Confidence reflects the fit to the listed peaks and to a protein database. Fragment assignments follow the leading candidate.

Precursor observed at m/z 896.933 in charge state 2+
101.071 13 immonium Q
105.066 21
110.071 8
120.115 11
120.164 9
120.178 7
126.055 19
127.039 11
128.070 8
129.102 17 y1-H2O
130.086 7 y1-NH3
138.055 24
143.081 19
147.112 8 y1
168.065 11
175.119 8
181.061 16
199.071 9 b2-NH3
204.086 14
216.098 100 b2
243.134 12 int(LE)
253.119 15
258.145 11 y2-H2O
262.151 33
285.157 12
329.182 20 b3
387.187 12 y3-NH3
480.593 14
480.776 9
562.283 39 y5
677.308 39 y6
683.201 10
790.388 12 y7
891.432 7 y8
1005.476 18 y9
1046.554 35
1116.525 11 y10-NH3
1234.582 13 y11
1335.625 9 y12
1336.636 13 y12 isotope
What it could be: {"SQLETTQNTLN(+0.98)SAQEK": "99%"}
Modified residues: deamidation on N11 | Formula: C72H121N21O32 | Explained intensity: 54% | Cleavages seen: 10 of 15 | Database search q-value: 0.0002 | Source protein: Klaroid protein (koi, A0A0B4KEE4) | Protein positions: 119-134 | Organism: Drosophila melanogaster | Precursor neutral mass: 1791.851 Da

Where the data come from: Material from Drosophila melanogaster was analysed. Enzyme: trypsin. Peptides were fragmented with HCD and the spectra were recorded on Q Exactive.